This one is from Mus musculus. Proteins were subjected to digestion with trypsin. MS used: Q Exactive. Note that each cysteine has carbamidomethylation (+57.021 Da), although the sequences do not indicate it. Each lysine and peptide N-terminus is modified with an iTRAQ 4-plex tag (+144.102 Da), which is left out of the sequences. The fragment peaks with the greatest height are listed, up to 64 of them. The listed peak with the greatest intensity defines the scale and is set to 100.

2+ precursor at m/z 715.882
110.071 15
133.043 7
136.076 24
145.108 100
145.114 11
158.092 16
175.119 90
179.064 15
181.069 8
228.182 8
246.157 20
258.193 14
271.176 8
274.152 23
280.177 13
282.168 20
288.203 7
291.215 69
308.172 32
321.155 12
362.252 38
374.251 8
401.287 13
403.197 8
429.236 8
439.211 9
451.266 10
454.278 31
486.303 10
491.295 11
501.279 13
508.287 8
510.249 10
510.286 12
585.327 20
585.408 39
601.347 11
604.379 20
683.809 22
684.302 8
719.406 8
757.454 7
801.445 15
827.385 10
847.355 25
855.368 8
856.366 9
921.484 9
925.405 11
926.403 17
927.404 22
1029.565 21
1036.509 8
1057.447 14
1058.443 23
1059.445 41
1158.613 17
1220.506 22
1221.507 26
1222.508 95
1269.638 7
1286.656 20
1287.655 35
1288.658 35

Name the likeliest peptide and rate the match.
{"HLDMADLEAK": 0.99}

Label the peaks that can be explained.
291.215 (y1), 362.252 (y2), 491.295 (y3), 604.379 (y4), 719.406 (y5), 921.484 (y7), 1036.509 (y8), 282.168 (b1), 827.385 (b6), 510.249 (y8-NH3++), 110.071 (immonium H), 145.108 (whole tag)

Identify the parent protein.
2-amino-3-ketobutyrate coenzyme A ligase, mitochondrial (Gcat, O88986), residues 175 to 184.

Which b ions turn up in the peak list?
b1 and b6.